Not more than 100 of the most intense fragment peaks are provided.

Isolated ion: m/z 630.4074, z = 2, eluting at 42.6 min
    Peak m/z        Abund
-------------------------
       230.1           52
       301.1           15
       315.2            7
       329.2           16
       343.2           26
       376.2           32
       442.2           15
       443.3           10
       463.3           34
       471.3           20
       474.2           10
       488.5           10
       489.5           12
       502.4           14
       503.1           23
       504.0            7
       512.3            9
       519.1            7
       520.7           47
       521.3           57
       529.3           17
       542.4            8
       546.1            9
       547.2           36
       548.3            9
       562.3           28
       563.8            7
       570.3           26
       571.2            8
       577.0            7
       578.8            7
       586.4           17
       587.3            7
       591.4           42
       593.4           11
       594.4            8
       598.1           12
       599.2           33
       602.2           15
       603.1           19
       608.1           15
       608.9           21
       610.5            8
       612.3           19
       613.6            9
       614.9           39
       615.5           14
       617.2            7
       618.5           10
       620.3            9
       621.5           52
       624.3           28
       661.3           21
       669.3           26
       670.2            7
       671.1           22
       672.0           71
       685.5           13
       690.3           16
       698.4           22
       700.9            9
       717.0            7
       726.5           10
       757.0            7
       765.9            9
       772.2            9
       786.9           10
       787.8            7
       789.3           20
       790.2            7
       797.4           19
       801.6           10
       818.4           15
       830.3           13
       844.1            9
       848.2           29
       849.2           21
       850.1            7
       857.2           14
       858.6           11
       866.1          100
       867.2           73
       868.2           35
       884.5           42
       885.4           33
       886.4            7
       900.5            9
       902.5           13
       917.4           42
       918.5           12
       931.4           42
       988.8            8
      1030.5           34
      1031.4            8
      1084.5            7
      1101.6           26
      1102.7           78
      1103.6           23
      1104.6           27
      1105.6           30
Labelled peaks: y1 at 376.2, y2 at 463.3, y3 at 562.3, y4 at 661.3, y5 at 789.3, y6 at 917.4, b1 at 343.2, b2 at 471.3, b3 at 599.2, b4 at 698.4, b5 at 797.4, b6 at 884.5, a1 at 315.2, p-H2O^2 at 621.5, y5+i at 790.2, y6+i at 918.5
Possible peptides: {"[TMT6plex]-LQQVVSK[TMT6plex]": "98%"}
Modified residues: a TMT 6/10/11-plex tag on the N-terminus and a TMT 6/10/11-plex tag on K7; Chemical formula: C51[13C]8H104N12[15N]2O15; Theoretical neutral mass: 1258.8015 Da; Mass error: -1.0 ppm; Matched intensity: 20%; Backbone bonds with an ion: 6 of 6; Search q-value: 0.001; Precursor neutral mass: 1258.800 Da

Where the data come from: The biological source of the sample is Sus scrofa domesticus. Conditions of this sample: material: lung tissue; tmt mix: control and hydrogen sulfide inhalation lung samples; fraction: fraction 4. Digestion of the proteins employed trypsin. Instrument used: Orbitrap Fusion Lumos. Fragmentation used: CID. Fragments were measured at unit resolution, so match them within 0.5 m/z.